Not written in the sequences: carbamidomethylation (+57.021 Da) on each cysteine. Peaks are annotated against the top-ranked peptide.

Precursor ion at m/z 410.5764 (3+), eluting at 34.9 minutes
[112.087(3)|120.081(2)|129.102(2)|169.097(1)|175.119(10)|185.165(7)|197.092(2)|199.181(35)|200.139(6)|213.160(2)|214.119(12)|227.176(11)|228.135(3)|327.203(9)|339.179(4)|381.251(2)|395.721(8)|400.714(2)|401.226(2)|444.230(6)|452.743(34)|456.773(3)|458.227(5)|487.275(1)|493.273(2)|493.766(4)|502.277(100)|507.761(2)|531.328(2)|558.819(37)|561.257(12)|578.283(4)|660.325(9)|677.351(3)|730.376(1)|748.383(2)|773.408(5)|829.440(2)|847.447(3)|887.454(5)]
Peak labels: imm. R-17 = 112.087, y1 = 175.119, int LV-28 = 185.165, a2 = 199.181, int NL-28 = 200.139, int LV = 213.160, int VN = 214.119, b2 = 227.176, int NL = 228.135, int LVN = 327.203, y5^2+ = 339.179, y6^2+ = 395.721, y3-17 = 401.226, y7-17^2+ = 444.230, y7^2+ = 452.743, y8-18^2+ = 493.273, y8-17^2+ = 493.766, y8^2+ = 502.277, y9^2+ = 558.819, y4-17 = 561.257, y4 = 578.283, y5-17 = 660.325, y5 = 677.351, y6-17 = 773.408, y7-17 = 887.454
Best match: LLVNLVCSRR
Certainty: 0.99
Molecular formula: C52H96N18O14S
Theoretical neutral mass: 1228.7074 Da
Precursor mass error: -0.0 ppm
Bond coverage: 7 of 9
Measured neutral mass: 1228.707 Da
Order not shown by the fragments: C7-R9

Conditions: Recorded for this sample: run type: standard. Acquired with HCD fragmentation. These are synthetic peptides, not a digest.